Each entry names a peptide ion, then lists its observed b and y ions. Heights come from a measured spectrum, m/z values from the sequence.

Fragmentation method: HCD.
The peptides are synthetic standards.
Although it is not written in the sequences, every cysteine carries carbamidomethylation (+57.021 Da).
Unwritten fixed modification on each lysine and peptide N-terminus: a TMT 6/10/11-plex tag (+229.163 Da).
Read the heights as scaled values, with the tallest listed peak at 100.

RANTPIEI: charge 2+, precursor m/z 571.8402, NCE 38
132.102:11 = y1
261.145:3 = y2
336.703:16 = b4++
385.230:37 = b5++
386.271:5 = b1
441.772:47 = b6++
471.281:5 = y4
506.293:60 = b7++
571.351:100 = b3
672.399:12 = b4
769.452:2 = b5
882.536:9 = b6
1011.578:6 = b7

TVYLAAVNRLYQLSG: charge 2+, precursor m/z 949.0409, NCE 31
163.071:6 = y2
331.218:65 = b1
404.214:5 = y4
430.286:73 = b2
593.350:66 = b3
609.364:18 = b9++
665.906:15 = b10++
706.434:55 = b4
747.438:21 = b11++
777.471:42 = b5
811.467:100 = b12++
836.462:7 = y7
848.508:37 = b6
868.009:90 = b13++
911.525:64 = b14++
947.576:31 = b7
950.505:19 = y8
1049.574:16 = y9
1120.611:33 = y10
1191.648:50 = y11
1304.732:37 = y12
1330.804:4 = b10
1467.795:43 = y13
1493.868:7 = b11
1566.864:25 = y14

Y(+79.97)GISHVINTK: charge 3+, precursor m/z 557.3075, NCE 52
376.276:40 = y1
434.202:3 = b5++
473.200:38 = b1
477.323:25 = y2
530.221:100 = b2
591.366:33 = y3
643.305:76 = b3
704.450:15 = y4
730.337:42 = b4
867.396:4 = b5

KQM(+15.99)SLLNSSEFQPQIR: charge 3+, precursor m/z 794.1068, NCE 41
175.119:74 = y1
257.161:3 = y4++
288.203:13 = y2
294.218:23 = b1++
321.190:1 = y5++
358.247:49 = b2++
431.765:16 = b3++
475.281:32 = b4++
513.314:100 = y4
531.823:22 = b5++
587.428:25 = b1
641.373:22 = y5
645.386:14 = b7++
688.902:6 = b8++
715.487:14 = b2
732.418:4 = b9++
796.940:10 = b10++
870.474:1 = b11++
917.484:22 = y7
949.554:1 = b4
1004.516:36 = y8
1091.548:41 = y9
1205.591:51 = y10
1318.675:29 = y11
1431.759:16 = y12
1518.791:10 = y13

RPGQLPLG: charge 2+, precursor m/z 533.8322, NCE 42
189.123:27 = y2
286.176:94 = y3
334.706:87 = b4++
386.271:36 = b1
391.248:50 = b5++
399.260:9 = y4
439.774:100 = b6++
496.316:17 = b7++
540.346:30 = b3
668.404:55 = b4
681.393:9 = y7
781.488:26 = b5

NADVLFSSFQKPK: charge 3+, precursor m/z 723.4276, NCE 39
344.213:22 = b1
376.276:17 = y1
415.250:12 = b2
415.797:9 = y3++
473.328:100 = y2
479.826:8 = y4++
530.277:61 = b3
553.360:7 = y5++
596.876:7 = y6++
629.346:32 = b4
640.392:7 = y7++
713.927:8 = y8++
742.430:30 = b5
770.469:6 = y9++
820.003:7 = y10++
830.586:5 = y3
848.477:12 = b11++
877.516:3 = y11++
889.498:8 = b6
913.035:3 = y12++
976.530:4 = b7
1063.562:4 = b8
1105.713:2 = y5
1210.631:2 = b9
1279.777:4 = y7
1338.689:3 = b10
1426.846:2 = y8

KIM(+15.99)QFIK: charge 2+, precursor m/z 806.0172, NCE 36
376.276:100 = y1
488.307:3 = b4++
489.360:31 = y2
561.841:11 = b5++
587.428:93 = b1
618.383:5 = b6++
636.428:27 = y3
700.512:40 = b2
764.487:22 = y4
975.606:7 = b4
1024.606:9 = y6
1122.675:13 = b5
1235.759:14 = b6